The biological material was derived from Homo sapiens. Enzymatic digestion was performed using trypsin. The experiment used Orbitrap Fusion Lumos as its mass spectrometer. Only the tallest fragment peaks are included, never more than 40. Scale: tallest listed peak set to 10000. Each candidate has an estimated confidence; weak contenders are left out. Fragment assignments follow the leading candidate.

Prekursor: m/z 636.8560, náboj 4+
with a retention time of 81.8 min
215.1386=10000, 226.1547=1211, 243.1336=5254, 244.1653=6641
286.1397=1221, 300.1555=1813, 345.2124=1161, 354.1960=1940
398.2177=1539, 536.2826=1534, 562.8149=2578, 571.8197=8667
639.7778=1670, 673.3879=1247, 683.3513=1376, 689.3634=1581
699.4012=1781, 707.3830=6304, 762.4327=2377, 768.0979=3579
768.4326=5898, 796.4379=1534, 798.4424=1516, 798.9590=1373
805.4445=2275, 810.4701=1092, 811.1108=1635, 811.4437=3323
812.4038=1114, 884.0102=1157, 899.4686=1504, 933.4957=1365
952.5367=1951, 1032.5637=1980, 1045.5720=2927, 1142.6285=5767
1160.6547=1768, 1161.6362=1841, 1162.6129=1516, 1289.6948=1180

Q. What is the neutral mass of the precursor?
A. 2543.395 Da, i.e. (m/z − 1.00728) × 4.

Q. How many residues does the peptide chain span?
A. Number of residues: 23.

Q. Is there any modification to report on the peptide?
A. No modification to report.

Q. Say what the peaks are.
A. 244.1653 (y(2) +PK); 345.2124 (y(3) +T); 707.3830 (y(7)); 354.1960 (y(7)^2); 1045.5720 (y(10) +PQL); 1142.6285 (y(11) +P); 571.8197 (y(11)^2); 810.4701 (y(15)^2); 884.0102 (y(16)^2 +F); 952.5367 (y(17)^2 +H); 768.0979 (y(21)^3); 811.1108 (y(22)^3 +E); 243.1336 (b(2) +IE); 300.1555 (b(3) +G); 226.1547 (y(2)-H2O); 562.8149 (y(11)-H2O^2); 215.1386 (a(2)); 286.1397 (int(GLD)); 398.2177 (int(IHF)); 768.4326 (y(21)^3 iso1); 811.4437 (y(22)^3 iso1)

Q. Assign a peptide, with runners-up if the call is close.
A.
1. IEGLDIHFIHVKPPQLPAGHTPK [0.99]